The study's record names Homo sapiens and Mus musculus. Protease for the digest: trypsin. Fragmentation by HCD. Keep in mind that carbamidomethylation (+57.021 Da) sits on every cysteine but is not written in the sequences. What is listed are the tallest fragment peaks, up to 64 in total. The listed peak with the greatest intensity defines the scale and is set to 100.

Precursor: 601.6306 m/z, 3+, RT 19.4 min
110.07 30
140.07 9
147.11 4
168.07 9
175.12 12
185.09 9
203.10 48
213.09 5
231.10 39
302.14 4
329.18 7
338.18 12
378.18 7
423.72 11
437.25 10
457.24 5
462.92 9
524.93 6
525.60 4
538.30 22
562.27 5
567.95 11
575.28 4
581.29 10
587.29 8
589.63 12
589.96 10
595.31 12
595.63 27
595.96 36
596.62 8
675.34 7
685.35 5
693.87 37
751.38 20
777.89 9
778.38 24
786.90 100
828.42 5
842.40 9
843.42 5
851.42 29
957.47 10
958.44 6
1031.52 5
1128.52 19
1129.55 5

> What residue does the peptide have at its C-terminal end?
Arginine [R].

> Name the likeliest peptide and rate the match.
TEADGRVVEGNHTVYR
How sure: very high

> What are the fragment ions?
mz,ion
110.07,immonium H
175.12,y1
203.10,a2
213.09,b2-H2O
231.10,b2
302.14,b3
329.18,y5-H2O++
338.18,y2
423.72,y7++
437.25,y3
538.30,y4
567.95,y15+++
595.63,parent-H2O+++
595.96,parent-NH3+++
685.35,y12-NH3++
693.87,y12++
751.38,y13++
777.89,y14-H2O++
778.38,y14-NH3++
786.90,y14++
828.42,b8
842.40,y15-H2O++
851.42,y15++
957.47,b9
958.44,y8-NH3
1128.52,b11